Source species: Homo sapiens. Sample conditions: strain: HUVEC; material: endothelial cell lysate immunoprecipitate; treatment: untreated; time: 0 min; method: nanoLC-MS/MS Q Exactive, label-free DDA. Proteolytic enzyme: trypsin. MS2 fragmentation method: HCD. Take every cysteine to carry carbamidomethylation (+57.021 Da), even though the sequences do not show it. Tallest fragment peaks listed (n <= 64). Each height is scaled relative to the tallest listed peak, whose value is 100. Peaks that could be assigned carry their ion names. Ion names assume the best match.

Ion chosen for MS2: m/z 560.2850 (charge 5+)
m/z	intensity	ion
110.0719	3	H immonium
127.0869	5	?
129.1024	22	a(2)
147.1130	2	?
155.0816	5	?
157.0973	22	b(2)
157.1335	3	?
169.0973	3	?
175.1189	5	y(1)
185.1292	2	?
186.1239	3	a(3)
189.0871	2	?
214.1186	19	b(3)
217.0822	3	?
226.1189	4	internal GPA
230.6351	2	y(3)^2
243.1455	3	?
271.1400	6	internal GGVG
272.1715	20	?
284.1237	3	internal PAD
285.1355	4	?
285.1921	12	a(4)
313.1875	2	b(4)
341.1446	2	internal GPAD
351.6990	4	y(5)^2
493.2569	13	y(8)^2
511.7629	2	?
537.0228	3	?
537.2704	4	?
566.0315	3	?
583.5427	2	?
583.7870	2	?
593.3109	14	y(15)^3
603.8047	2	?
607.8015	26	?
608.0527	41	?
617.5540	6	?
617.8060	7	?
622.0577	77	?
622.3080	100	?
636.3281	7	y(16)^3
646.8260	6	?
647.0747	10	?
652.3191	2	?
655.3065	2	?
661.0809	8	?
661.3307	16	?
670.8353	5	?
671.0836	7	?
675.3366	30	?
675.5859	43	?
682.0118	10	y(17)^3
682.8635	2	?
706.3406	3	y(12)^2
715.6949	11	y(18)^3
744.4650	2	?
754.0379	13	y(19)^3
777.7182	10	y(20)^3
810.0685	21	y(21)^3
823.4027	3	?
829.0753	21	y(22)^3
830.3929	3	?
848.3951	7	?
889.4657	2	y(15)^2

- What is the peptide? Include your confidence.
  VGGVGPADTHEPLRPEAEPGELERER - 0.99

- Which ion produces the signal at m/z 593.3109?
  m/z 593.3109, ion y(15)^3, the last 15 residues (PLRPEAEPGELERER), charge 3+.

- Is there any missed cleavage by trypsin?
  Yes: after R24 (1 in all).

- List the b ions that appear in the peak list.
  b2, b3 and b4.